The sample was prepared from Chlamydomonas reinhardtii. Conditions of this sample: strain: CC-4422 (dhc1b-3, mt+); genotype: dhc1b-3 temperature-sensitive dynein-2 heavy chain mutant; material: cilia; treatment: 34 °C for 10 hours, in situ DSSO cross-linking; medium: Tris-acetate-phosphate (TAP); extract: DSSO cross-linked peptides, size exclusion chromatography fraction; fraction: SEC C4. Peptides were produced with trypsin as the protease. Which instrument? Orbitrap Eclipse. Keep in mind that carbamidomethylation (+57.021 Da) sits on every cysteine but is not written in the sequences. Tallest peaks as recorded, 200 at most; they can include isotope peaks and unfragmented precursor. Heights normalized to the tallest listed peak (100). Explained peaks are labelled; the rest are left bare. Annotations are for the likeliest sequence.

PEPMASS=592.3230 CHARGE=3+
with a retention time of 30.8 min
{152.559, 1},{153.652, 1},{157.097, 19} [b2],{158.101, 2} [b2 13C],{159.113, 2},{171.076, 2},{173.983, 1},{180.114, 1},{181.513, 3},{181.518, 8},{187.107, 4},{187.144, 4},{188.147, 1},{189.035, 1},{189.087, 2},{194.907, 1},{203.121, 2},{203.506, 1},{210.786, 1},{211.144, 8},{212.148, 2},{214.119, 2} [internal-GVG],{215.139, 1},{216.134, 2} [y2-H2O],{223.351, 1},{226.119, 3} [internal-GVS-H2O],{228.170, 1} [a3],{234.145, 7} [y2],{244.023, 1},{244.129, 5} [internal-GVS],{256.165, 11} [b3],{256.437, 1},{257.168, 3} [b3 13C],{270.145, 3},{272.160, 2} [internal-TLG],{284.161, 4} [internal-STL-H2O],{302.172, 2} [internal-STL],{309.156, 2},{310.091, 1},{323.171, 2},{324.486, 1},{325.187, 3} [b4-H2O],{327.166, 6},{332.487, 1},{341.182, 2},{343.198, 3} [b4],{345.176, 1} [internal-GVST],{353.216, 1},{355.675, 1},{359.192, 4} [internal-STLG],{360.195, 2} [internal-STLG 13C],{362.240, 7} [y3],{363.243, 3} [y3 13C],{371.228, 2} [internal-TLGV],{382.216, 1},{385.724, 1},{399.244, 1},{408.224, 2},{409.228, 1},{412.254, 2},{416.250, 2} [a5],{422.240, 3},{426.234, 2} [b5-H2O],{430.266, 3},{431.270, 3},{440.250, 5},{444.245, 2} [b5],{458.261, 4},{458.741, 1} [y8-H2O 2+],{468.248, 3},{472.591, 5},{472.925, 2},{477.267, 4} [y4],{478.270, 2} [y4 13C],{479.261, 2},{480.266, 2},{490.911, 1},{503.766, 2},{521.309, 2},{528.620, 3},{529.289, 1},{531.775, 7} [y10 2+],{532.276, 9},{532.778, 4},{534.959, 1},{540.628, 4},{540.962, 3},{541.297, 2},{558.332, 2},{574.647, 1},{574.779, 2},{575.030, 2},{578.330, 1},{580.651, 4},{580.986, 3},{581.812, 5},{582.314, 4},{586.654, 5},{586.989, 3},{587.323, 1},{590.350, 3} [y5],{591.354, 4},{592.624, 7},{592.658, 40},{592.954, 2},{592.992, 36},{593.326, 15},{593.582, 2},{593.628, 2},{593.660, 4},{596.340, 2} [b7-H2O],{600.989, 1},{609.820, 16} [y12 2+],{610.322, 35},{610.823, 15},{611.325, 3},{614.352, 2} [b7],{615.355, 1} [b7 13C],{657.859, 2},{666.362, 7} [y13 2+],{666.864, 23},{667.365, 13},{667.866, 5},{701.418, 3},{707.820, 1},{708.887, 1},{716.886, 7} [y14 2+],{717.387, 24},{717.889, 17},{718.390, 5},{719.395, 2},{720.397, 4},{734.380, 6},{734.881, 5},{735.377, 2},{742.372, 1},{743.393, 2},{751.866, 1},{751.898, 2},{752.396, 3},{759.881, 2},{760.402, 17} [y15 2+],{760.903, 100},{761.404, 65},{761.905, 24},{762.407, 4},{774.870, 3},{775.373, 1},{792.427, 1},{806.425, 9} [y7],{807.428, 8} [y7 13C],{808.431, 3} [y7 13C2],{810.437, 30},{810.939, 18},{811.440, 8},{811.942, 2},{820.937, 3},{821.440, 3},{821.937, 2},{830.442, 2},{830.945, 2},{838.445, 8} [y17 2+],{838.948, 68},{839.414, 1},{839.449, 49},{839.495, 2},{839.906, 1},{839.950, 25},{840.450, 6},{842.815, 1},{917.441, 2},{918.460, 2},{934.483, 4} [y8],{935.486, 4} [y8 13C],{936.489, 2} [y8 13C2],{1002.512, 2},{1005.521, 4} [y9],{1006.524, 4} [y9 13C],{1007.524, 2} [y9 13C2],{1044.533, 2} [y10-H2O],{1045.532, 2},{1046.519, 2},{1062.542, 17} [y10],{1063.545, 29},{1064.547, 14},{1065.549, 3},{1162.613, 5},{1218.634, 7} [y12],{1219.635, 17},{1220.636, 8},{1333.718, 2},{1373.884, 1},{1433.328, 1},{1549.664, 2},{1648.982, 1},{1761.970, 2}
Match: VGVSTLGVGAQSEIDKSK
P(correct): 99%
PTMs: none | Calculated mass: 1773.9472 Da | Mass error: -0.0 ppm | Taxon: Chlamydomonas reinhardtii